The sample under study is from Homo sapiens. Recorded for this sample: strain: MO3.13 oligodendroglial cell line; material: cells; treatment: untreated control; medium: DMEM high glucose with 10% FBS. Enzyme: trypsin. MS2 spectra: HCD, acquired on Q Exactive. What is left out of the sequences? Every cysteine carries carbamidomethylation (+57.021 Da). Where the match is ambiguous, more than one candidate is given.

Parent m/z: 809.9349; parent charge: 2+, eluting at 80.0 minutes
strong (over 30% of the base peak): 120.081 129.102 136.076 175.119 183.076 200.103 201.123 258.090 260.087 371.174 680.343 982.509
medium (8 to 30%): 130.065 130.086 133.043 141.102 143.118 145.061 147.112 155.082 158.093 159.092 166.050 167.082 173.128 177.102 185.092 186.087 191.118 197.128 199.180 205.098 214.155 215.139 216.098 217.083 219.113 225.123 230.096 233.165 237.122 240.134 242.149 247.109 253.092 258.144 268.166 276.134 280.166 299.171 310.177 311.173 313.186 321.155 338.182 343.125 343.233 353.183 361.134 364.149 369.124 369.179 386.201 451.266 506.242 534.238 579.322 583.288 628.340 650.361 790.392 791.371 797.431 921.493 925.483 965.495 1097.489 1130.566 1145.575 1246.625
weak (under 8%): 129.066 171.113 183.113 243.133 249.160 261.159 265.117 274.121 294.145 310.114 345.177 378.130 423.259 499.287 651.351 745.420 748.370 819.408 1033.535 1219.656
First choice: AQLSGLQLQPCLYK
Probability correct: 0.99
Mods: only the fixed ones; Monoisotopic mass: 1617.8549 Da; Mass error: +0.2 ppm; Matched intensity: 33%; Cleavages seen: 9 of 13; Residues whose order the peaks leave open: A1-Q2, G5-Q7, L8-Q9
Interpreted peaks: y1-H2O = 129.102 | y1-NH3 = 130.086 | C(cam) immonium = 133.043 | Y immonium = 136.076 | y1 = 147.112 | b2-NH3 = 183.076 | b2 = 200.103 | int. LSG-H2O = 240.134 | int. LSG = 258.144 | int. GLQ = 299.171 | y2 = 310.177 | b3 = 313.186 | int. PCL = 371.174 | int. QLSG = 386.201 | y3 = 423.259 | int. PCLY = 534.238 | y4 = 583.288 | y5 = 680.343 | y6-NH3 = 791.371 | y7 = 921.493 | y10 = 1219.656
Likely also present: SGDITYGQFAQLYR, 2+, precursor 809.90. Ions: b2 = 145.061 | y1 = 175.119 | b3 = 260.087 | y2 = 338.182 | y3 = 451.266 | y4 = 579.322 | y5 = 650.361 | y6 = 797.431 | y7 = 925.483 | y8 = 982.509 | y9 = 1145.575 | y10 = 1246.625